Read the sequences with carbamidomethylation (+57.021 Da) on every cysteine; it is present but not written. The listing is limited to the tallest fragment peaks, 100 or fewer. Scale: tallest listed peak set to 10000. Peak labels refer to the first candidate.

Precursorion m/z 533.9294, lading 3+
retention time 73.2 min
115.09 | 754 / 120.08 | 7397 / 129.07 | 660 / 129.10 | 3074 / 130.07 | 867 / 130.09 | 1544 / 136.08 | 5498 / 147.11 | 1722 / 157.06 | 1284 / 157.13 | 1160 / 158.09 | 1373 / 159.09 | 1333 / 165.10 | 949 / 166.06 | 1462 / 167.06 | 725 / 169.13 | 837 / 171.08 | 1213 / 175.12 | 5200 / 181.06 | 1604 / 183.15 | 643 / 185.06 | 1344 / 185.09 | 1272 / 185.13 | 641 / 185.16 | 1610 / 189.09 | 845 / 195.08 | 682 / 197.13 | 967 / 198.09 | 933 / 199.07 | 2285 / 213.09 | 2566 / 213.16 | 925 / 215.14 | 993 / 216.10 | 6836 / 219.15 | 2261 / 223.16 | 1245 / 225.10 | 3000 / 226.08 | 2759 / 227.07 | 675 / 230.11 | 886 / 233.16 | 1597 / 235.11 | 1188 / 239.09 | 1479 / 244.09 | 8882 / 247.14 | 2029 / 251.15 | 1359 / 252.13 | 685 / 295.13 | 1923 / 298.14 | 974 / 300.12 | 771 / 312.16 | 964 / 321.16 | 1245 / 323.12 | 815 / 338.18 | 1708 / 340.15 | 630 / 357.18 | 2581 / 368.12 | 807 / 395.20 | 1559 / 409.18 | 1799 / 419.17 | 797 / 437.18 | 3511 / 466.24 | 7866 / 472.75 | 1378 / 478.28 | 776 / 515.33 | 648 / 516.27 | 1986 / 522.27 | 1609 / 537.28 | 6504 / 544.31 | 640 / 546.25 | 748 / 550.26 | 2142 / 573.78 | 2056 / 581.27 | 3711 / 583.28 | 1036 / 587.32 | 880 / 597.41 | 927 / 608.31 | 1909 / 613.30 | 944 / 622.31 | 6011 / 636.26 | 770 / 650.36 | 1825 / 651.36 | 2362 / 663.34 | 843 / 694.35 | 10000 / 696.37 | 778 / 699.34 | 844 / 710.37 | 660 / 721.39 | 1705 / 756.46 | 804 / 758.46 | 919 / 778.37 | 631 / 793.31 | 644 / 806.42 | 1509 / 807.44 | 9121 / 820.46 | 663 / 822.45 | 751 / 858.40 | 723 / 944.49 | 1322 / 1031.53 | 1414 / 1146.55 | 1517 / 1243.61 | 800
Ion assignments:
175.12  y1
338.18  y2
466.24  y3
581.27  y4
694.35  y5
807.44  y6
944.49  y7
472.75  y7++
1031.53  y8
516.27  y8++
1146.55  y9
573.78  y9++
1243.61  y10
622.31  y10++
244.09  b2
357.18  b3
158.09  y1-NH3
321.16  y2-NH3
613.30  y10-H2O++
226.08  b2-H2O
227.07  b2-NH3
340.15  b3-NH3
216.10  a2
185.09  internal PD-CO
213.09  internal PD
223.16  internal HI-CO
225.10  internal SH
251.15  internal HI
300.12  internal PDS
437.18  internal PDSH
550.26  internal PDSHI
663.34  internal PDSHIL
136.08  Y immonium
Suggested sequence: NEIPDSHILDQYR
How sure: 0.99
Runners-up: none in contention
Modified residues: none | Error: -1.6 ppm | Explained intensity: 53% | Bond coverage: 11 of 12 | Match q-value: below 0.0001 | Protein's organism: Dicentrarchus labrax | Residues the ladder does not order: N1-E2

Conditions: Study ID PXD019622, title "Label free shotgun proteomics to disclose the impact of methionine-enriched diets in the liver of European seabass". The sample comes from Dicentrarchus labrax. Experimental condition: material: liver; time: 85 days of feeding. Digestion enzyme: trypsin. Instrument = Q Exactive.